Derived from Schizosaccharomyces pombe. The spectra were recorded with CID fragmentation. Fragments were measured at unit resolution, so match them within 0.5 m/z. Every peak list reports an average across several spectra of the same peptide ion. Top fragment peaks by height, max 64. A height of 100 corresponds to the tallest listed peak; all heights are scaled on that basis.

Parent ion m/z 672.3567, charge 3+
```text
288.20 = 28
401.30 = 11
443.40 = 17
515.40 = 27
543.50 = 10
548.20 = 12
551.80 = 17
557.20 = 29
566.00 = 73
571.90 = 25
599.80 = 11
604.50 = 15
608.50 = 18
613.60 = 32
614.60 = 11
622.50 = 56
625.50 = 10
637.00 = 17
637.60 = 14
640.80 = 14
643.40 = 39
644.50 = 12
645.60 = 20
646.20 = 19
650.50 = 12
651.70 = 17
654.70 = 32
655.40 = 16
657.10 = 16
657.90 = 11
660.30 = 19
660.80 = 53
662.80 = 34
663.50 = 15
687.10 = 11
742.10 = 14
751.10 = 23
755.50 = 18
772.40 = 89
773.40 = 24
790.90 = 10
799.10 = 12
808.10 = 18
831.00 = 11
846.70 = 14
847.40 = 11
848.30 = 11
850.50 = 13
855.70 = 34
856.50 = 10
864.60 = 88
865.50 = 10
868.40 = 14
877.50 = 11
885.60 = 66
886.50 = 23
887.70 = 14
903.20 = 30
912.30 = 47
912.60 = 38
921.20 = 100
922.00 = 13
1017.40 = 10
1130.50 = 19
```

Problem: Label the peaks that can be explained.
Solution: 288.20 y2, 401.30 y3, 443.40 y7++ or b8-H2O++, 515.40 y4, 566.00 b10++, 622.50 b11++, 643.40 y5, 644.50 y5 isotope, 687.10 b12++ or y11-H2O++, 751.10 b13++, 772.40 y6, 773.40 y6 isotope, 808.10 b14++, 864.60 b15++, 885.60 y7, 886.50 y7 isotope, 921.20 b16++, 1017.40 b9, 1130.50 b10

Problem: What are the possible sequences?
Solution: SHLSSLYDNLLEQNLLR
ID confidence: 99%
Other candidates: none in contention